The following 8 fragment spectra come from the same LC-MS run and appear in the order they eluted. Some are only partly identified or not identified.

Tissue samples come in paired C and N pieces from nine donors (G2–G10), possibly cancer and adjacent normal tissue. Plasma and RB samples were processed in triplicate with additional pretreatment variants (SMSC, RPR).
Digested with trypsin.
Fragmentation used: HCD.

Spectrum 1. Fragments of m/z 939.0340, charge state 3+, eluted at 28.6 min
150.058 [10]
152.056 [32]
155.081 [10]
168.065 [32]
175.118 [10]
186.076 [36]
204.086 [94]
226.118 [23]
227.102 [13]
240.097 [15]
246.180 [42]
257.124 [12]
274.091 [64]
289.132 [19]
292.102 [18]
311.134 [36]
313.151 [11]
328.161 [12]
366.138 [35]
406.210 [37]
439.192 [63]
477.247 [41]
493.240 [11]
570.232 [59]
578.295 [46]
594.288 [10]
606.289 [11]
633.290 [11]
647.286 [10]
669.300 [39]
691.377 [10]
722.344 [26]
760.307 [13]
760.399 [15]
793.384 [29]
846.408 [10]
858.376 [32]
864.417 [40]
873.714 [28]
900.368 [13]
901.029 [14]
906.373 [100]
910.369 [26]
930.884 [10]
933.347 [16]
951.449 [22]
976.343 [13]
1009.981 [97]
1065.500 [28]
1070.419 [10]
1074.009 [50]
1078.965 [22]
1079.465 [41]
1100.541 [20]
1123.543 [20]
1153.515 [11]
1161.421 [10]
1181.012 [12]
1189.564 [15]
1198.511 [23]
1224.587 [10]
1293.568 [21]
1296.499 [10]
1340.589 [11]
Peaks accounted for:
906.373 precursor-H3PO4^3
578.295 y5
246.180 y2
477.247 y4
864.417 b9
406.210 y3
858.376 y7
793.384 b8
722.344 b7
1198.511 y11-H3PO4
226.118 b3-NH3
951.449 b10
1293.568 b14-H3PO4
289.132 b6-NH3^2
933.347 precursor-NH3^3
760.399 y7-H3PO4
760.307 b15^2
976.343 y17^2
257.124 internal AQG
1153.515 b12
313.151 b4-NH3
493.240 b5
1296.499 y11
1070.419 b21-H3PO4^2
846.408 b9-H2O
691.377 y6
647.286 b14-H3PO4^2
1161.421 b22-NH3^2
594.288 b6
First choice: KGGSYTQAASSDS(+79.97)AQGS(+79.97)DVS(+79.97)LTAC(+57.02)KV
Posterior probability: 70%
Alternative assignments: KGGSYTQAASS(+79.97)DSAQGS(+79.97)DVS(+79.97)LTAC(+57.02)KV - 25%
The fragments leave the site open.
Neutral mass: 2814.080 Da

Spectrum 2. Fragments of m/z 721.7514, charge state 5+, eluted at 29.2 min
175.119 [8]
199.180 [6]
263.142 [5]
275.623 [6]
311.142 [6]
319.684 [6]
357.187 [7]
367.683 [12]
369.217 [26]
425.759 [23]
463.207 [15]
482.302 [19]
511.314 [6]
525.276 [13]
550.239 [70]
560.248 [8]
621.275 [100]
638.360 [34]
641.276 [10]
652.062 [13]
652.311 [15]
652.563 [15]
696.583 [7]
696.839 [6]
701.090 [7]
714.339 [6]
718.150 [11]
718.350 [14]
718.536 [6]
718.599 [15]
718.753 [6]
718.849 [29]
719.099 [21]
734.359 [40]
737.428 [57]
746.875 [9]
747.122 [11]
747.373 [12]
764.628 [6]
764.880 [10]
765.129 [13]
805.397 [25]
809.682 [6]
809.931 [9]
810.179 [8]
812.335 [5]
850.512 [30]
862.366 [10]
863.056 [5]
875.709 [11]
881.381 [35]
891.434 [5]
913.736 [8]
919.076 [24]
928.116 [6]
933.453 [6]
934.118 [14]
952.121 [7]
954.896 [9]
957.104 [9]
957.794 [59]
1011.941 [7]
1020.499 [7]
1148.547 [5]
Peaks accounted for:
621.275 y5
550.239 y4
957.794 b27^3
737.428 b7
734.359 y6
881.381 y24^3
638.360 b6
850.512 b8
369.217 b7^2
805.397 y7
919.076 y25^3
425.759 b8^2
482.302 b9^2
463.207 y3
718.350 precursor-NH3^5
934.118 b26^3
525.276 b5
367.683 y6^2
718.150 precursor-H2O^5
175.119 y1
357.187 b3
933.453 y8
311.142 y5^2
319.684 b6^2
275.623 y4^2
891.434 b25^3
1148.547 y11
263.142 b5^2
First choice: KNNPAIVIIGNN(+0.98)GQIHYDHQNDGASQALASC(+57.02)QR
Posterior probability: 60%
Alternative assignments: KNNPAIVIIGN(+0.98)NGQIHYDHQNDGASQALASC(+57.02)QR - 10%; KNNPAIVIIGNNGQIHYDHQN(+0.98)DGASQALASC(+57.02)QR - 10%
The fragments leave the site open.
Neutral mass: 3603.721 Da

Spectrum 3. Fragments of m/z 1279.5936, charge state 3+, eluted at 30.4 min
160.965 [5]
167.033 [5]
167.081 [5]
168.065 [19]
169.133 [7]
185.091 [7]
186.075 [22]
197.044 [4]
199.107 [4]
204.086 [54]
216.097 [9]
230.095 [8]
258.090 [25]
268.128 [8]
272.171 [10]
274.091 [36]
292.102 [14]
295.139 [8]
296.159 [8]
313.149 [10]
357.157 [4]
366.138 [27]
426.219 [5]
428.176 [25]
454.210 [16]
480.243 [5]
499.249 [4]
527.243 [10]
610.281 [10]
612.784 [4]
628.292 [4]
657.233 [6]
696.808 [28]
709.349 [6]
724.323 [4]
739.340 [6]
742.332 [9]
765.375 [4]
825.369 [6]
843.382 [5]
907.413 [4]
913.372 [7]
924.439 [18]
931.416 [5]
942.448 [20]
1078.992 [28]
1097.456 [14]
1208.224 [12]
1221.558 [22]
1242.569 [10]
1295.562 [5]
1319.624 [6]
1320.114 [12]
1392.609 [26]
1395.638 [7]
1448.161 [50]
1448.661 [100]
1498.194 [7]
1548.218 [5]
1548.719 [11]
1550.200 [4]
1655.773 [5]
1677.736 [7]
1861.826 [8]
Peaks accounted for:
1448.661 y27^2 isotope
1448.161 y27^2
696.808 y12^2
1078.992 y20^2
1392.609 y12
428.176 internal PSQD
1221.558 y23^2
942.448 b9
924.439 b9-H2O
454.210 internal VPC(+57.02)P
1097.456 y9
1548.719 y29^2 isotope
272.171 y2
527.243 internal PSQDV
313.149 b3
216.097 b2
742.332 b7
1861.826 y17
296.159 internal TPP
295.139 b3-H2O
1677.736 y15
913.372 y7
825.369 b8-H2O
1319.624 y25^2
931.416 y17^2
843.382 b8
1295.562 y11
1548.218 y29^2
480.243 internal PSTPP
357.157 internal VPC(+57.02)
724.323 b7-H2O
628.292 internal PSQDVT
First choice: TNPSQDVTVPC(+57.02)PVPSTPPTPSPSTPPTPSPSC(+57.02)C(+57.02)HPR
Posterior probability: 90%
Alternative assignments: none
Mass error: -0.4 ppm; Neutral mass: 3835.759 Da; Peptide ends: one end was not made by the enzyme; Residues whose order the peaks leave open: T1-N2, S4-V7, P10-C11, P12-V13, P14-T16, P17-T19, P20-S21, P22-T24, P26-T27, P28-S29, P30-H34, P35-R36

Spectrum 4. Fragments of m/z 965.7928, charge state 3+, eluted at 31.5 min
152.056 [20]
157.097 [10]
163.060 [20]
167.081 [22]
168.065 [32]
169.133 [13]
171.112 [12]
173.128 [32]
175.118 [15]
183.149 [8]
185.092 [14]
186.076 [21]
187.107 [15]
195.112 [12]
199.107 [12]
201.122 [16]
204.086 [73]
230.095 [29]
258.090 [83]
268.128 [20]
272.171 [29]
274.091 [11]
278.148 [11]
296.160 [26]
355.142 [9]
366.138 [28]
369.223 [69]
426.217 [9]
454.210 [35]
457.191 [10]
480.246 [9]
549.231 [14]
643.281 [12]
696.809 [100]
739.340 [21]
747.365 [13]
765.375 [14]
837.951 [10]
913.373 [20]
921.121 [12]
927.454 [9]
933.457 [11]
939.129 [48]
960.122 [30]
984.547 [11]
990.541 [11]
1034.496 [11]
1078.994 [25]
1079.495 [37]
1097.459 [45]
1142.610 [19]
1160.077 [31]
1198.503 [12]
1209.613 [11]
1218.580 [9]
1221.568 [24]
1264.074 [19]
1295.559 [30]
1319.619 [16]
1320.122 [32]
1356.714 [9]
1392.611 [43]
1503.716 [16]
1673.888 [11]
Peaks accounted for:
369.223 y3
173.128 a2
960.122 precursor-NH3^3
272.171 y2
1264.074 b25^2
1142.610 y11
201.122 b2
175.118 y1
984.547 y9
First choice: TVSS(+79.97)PPTS(+79.97)PRPGSAATVSASTSNIIPPR
Posterior probability: 15%
Alternative assignments: TVSS(+79.97)PPTSPRPGSAAT(+79.97)VSASTSNIIPPR - 10%; TVSS(+79.97)PPTSPRPGS(+79.97)AATVSASTSNIIPPR - 10%; TVS(+79.97)S(+79.97)PPTSPRPGSAATVSASTSNIIPPR - 5%
The fragments leave the site open.
Neutral mass: 2894.357 Da

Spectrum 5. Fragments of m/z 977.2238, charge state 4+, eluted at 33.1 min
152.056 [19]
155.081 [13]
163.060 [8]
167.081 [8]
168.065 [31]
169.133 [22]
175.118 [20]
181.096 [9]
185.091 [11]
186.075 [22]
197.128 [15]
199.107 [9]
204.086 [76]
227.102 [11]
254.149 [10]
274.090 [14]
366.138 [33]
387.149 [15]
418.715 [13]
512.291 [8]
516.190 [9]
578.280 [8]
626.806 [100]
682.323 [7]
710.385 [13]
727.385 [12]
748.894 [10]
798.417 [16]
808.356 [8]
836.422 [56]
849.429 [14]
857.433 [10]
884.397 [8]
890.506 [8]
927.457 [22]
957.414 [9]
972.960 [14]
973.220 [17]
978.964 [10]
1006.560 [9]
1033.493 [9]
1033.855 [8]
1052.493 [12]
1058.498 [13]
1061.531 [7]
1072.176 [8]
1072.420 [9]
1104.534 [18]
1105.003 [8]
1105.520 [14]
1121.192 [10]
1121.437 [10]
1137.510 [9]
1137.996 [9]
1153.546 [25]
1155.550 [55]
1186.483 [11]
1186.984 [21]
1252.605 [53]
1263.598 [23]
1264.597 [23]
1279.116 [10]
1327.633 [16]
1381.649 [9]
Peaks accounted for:
626.806 y11^2
1155.550 y10
1252.605 y11
1264.597 y35^3
927.457 y8
175.118 y1
798.417 y7
1327.633 b25^2
387.149 internal PSSD
972.960 precursor-NH3^4
849.429 b15^2
710.385 b7-H3PO4
1058.498 y9
727.385 y6
254.149 internal PGV
516.190 internal PSSDE
1381.649 y12
1105.003 y21^2
808.356 b7
884.397 y16^2
578.280 y10^2
512.291 y4
682.323 y12-H2O^2
1061.531 b20-NH3^2
First choice: NS(+79.97)PVTKTPPRDLPTIPGVTSPSSDEPPMEASQSHLR
Posterior probability: 80%
Alternative assignments: none
Neutral mass: 3904.866 Da

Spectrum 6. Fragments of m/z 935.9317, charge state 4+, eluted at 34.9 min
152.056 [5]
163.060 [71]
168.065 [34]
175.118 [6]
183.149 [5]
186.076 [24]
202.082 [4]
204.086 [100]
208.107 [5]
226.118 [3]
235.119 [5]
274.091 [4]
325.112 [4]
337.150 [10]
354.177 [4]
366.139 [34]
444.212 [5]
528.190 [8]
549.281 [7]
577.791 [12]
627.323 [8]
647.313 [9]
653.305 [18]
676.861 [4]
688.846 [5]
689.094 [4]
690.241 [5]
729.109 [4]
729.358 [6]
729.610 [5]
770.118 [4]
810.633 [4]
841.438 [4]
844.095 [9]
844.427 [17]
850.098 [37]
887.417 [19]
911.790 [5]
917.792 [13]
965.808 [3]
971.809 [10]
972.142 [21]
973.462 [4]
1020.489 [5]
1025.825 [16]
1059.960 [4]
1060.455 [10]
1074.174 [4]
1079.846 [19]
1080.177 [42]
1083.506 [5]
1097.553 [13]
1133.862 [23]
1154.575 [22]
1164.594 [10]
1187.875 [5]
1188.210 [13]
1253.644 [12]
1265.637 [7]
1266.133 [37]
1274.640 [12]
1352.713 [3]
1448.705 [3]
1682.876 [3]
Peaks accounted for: no assignments
First choice: no peptide assigned
Neutral mass: 3739.698 Da

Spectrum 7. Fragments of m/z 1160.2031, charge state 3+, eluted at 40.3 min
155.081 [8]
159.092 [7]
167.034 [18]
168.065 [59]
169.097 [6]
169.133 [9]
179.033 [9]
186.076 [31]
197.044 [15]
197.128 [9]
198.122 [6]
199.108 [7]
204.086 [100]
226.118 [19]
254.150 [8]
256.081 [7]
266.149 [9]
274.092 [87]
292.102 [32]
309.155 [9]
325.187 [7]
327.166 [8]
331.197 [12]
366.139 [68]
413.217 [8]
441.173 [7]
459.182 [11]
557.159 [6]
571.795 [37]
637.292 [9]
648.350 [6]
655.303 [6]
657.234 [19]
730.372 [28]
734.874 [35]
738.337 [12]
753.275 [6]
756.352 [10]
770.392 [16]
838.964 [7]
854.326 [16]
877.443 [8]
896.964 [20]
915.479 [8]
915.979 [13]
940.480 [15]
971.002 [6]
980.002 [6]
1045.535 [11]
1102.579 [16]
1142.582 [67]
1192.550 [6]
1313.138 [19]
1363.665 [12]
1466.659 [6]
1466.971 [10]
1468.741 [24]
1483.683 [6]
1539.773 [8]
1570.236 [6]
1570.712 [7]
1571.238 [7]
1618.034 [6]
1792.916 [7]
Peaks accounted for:
1142.582 y11
571.795 y11^2
734.874 y14^2
730.372 y7
1468.741 y14
896.964 y18^2
1313.138 y25^2
770.392 y15^2
854.326 b8
940.480 y19^2
331.197 y3
1363.665 y26^2
1045.535 y10
459.182 b5-H3PO4
756.352 b8-H3PO4
266.149 internal PPA
309.155 internal PTQ-H2O
1539.773 y15
254.150 internal PGV
327.166 internal PTQ
877.443 y8
413.217 internal PPAF
159.092 Imm-W
325.187 internal QPV
1792.916 y18
557.159 b5
655.303 b7-H3PO4
753.275 b7
First choice: S(+79.97)SSSQPVTPVS(+79.97)PVWSPGVAPTQPPAFPTSNPSK
Posterior probability: 40%
Alternative assignments: SSSS(+79.97)QPVTPVS(+79.97)PVWSPGVAPTQPPAFPTSNPSK - 15%; SS(+79.97)SSQPVTPVS(+79.97)PVWSPGVAPTQPPAFPTSNPSK - 15%; SSS(+79.97)SQPVTPVS(+79.97)PVWSPGVAPTQPPAFPTSNPSK - 10%
The fragments leave the site open.
Neutral mass: 3477.587 Da

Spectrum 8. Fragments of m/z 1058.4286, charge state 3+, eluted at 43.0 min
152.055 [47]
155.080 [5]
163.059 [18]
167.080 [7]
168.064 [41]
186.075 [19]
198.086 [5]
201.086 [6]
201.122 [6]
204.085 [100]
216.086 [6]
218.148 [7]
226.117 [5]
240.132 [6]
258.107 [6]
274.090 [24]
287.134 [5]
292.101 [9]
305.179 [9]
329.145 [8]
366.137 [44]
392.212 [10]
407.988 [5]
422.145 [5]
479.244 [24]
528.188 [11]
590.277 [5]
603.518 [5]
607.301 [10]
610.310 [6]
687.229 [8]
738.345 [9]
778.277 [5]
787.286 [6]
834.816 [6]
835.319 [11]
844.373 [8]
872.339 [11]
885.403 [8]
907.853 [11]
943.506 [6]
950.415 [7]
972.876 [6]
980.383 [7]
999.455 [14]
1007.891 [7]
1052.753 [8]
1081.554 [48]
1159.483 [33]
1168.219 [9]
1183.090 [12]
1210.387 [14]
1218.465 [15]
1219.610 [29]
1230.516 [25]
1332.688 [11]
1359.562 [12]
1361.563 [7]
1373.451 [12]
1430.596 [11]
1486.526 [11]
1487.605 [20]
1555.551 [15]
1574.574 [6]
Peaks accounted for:
1159.483 y10
1230.516 y11
479.244 y5
1487.605 y14
1555.551 b16-H2O
999.455 y9
1373.451 b14
1359.562 y12
1430.596 y13
1486.526 b15
392.212 y4
607.301 y6
305.179 y3
738.345 y7
885.403 y8
844.373 y16^2
1052.753 precursor-NH3^3
329.145 internal GAEA
218.148 y2
201.122 y2-NH3
258.107 internal GAE
198.086 b3-H2O
422.145 internal C(+57.02)NF
287.134 b4
590.277 y6-NH3
First choice: GTGAGGDSGPEEDY(+79.97)LSLGAEAC(+57.02)NFMQSSSAK
Posterior probability: 80%
Alternative assignments: GTGAGGDS(+79.97)GPEEDYLSLGAEAC(+57.02)NFMQSSSAK - 15%
The fragments leave the site open.
Neutral mass: 3172.264 Da